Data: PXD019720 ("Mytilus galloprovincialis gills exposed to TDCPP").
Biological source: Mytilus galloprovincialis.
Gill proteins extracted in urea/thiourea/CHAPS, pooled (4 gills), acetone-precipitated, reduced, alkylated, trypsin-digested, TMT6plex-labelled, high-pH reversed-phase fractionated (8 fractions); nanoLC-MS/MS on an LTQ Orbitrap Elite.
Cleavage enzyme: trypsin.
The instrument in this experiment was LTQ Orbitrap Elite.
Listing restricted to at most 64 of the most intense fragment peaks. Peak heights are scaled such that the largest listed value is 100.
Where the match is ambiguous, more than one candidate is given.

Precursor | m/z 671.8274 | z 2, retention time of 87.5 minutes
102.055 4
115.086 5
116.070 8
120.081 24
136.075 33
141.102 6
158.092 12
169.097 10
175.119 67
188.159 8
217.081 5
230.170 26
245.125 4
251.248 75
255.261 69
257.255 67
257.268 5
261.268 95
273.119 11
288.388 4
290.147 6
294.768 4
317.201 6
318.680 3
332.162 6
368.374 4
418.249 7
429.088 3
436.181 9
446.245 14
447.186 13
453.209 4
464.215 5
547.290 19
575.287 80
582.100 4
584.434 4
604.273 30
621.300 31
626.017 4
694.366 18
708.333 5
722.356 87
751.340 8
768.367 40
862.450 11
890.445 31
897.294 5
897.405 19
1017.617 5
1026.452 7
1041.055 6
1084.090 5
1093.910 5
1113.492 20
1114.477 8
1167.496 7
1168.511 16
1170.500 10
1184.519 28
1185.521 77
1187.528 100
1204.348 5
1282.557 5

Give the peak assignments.
175.119,y(1) +R
290.147,y(2) +D
453.209,y(3) +Y
621.300,y(5) +PA
768.367,y(6) +F
897.405,y(7) +E
1026.452,y(8) +E
317.201,b(1) +[TMT6plex]-S
446.245,b(2) +E
575.287,b(3) +E
722.356,b(4) +F
890.445,b(6) +PA
158.092,y(1)-NH3
273.119,y(2)-NH3
436.181,y(3)-NH3
604.273,y(5)-NH3
751.340,y(6)-NH3
418.249,a(2)
547.290,a(3)
862.450,a(6)
141.102,PA-CO internal
169.097,PA internal
332.162,PAY internal
447.186,PAYD internal
102.055,immonium E
120.081,immonium F
136.075,immonium Y
230.170,cleaved tag

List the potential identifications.
[TMT6plex]-SEEFPAYDR, firm

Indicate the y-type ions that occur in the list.
y1, y2, y3, y5, y6, y7 and y8.